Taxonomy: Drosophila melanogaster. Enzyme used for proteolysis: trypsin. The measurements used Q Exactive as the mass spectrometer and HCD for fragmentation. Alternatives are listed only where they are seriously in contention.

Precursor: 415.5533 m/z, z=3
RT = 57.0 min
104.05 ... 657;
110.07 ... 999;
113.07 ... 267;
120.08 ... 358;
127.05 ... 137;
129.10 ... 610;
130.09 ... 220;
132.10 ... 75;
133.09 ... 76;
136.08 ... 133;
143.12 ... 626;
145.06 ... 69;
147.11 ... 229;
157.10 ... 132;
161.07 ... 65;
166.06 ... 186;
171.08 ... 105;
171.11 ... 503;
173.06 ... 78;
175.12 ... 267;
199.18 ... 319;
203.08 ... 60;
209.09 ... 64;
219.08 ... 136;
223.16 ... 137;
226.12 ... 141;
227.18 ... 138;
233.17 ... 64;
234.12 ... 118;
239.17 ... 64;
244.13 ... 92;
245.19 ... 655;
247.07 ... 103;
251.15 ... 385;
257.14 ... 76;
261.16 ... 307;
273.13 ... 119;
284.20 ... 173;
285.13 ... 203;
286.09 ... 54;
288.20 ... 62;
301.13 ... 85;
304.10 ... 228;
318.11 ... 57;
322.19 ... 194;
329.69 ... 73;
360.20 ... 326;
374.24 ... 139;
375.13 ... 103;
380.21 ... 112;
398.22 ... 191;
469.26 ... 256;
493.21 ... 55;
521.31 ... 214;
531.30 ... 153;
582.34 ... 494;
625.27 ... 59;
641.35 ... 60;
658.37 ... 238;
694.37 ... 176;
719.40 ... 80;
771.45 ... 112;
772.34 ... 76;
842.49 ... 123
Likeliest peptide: VGDMALHFLNK (prob. 99%)
Modified residues: none | Chemical formula: C56H89N15O15S | Calculated monoisotopic mass: 1243.6383 Da | Mass error: -0.2 ppm | Cleavages seen: 8 of 10 | Protein match: T-complex protein 1 subunit theta (CCT8, Q7K3J0) | Taxon: Drosophila melanogaster | Stretches of unproven order: V1-G2, D3-M4
Fragment matches:
104.05	immonium M
110.07	immonium H
120.08	immonium F
129.10	a2
130.09	y1-NH3
147.11	y1
157.10	b2
244.13	a3
261.16	y2
304.10	GDM internal
318.11	DMA internal
322.19	ALH internal
329.69	y5++
374.24	y3
375.13	GDMA internal
398.22	LHF internal
469.26	ALHF internal
521.31	y4
658.37	y5
771.45	y6
842.49	y7